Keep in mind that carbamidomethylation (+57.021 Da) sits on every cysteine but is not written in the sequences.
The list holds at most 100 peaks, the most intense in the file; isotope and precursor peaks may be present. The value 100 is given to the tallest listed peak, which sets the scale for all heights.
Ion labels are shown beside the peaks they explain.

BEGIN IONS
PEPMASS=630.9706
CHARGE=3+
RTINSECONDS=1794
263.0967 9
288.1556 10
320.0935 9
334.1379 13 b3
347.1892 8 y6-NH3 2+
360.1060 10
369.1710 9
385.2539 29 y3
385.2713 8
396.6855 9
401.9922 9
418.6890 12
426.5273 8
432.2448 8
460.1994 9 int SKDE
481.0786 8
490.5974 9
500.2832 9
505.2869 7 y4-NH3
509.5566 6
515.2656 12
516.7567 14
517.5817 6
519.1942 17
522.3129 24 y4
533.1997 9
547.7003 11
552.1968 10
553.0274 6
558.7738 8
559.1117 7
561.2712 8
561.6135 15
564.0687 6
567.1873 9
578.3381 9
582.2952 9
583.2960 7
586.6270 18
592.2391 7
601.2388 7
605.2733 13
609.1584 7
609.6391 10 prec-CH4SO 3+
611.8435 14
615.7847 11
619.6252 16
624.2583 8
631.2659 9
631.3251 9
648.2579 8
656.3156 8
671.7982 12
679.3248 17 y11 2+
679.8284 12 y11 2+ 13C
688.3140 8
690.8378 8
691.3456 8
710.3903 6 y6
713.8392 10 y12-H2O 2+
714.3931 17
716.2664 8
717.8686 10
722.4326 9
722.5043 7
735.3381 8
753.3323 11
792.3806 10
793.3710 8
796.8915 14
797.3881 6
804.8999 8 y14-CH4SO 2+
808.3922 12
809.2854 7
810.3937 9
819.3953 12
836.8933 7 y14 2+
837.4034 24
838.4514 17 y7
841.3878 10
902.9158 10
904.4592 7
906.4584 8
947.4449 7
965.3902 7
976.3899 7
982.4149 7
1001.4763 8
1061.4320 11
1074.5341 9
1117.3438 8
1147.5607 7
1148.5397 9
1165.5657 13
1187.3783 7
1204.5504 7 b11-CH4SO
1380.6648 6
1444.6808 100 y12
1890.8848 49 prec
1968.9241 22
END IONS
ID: AFDISKDEM[Oxidation]QSTHPIR
ID confidence: very high, 99%
Modifications: oxidation on M9; Molecular formula: C80H127N23O28S; Calculated monoisotopic mass: 1889.8942 Da; Mass error: -2.2 ppm; Cleavages seen: 8 of 15; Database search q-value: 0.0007; From protein: 14-3-3 domain-containing protein (LOC116066583, A0A8C9XWR8); Position in protein: 155-170; Neutral mass: 1889.890 Da; Residues the ladder does not order: A1-F2, K6-M9, S11-T12, P14-R16

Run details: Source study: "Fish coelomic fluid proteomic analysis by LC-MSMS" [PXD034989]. Peptides were generated by digestion with trypsin. The spectra were recorded on timsTOF Pro.